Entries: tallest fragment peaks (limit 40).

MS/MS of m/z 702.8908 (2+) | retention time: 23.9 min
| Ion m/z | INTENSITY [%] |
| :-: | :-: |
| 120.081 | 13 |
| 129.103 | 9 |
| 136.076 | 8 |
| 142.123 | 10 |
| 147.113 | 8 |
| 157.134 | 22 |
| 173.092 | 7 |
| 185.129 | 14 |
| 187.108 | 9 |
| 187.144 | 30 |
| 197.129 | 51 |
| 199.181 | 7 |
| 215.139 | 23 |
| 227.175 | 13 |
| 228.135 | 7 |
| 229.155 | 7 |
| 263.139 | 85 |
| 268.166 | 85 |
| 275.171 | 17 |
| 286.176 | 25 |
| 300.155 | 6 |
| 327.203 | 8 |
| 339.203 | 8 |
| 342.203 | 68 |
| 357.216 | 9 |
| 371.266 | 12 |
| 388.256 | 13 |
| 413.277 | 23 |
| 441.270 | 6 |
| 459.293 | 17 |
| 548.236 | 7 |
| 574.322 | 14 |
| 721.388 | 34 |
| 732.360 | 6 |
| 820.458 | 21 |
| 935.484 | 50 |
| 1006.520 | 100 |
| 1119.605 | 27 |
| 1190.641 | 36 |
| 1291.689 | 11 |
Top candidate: ITAIADVFDALGAK (prob. 70%); or ITALADVFDALGAK (prob. 30%)
The I/L forms fit the peaks equally well.
Peaks accounted for (first sequence):
m/z 1006.520: y10
m/z 268.166: b3-18
m/z 197.129: b2-18
m/z 935.484: y9
m/z 1190.641: y12
m/z 721.388: y7
m/z 187.144: a2
m/z 1119.605: y11
m/z 286.176: b3
m/z 215.139: b2
m/z 157.134: AI-28 internal
m/z 820.458: y8
m/z 459.293: y5
m/z 275.171: y3
m/z 185.129: AI internal
m/z 574.322: y6
m/z 388.256: y4
m/z 120.081: immonium F
m/z 1291.689: y13
m/z 357.216: TAIA internal
m/z 129.103: y1-18
m/z 147.113: y1
m/z 173.092: TA internal
m/z 300.155: IAD internal

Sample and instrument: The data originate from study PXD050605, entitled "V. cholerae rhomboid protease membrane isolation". Species of origin: Vibrio cholerae O1 biovar El Tor str. N16961. Sample details: strain: N16961; material: membrane fraction; fraction: gel band 10. Proteins were subjected to digestion with trypsin. MS/MS acquired on Orbitrap Fusion Lumos.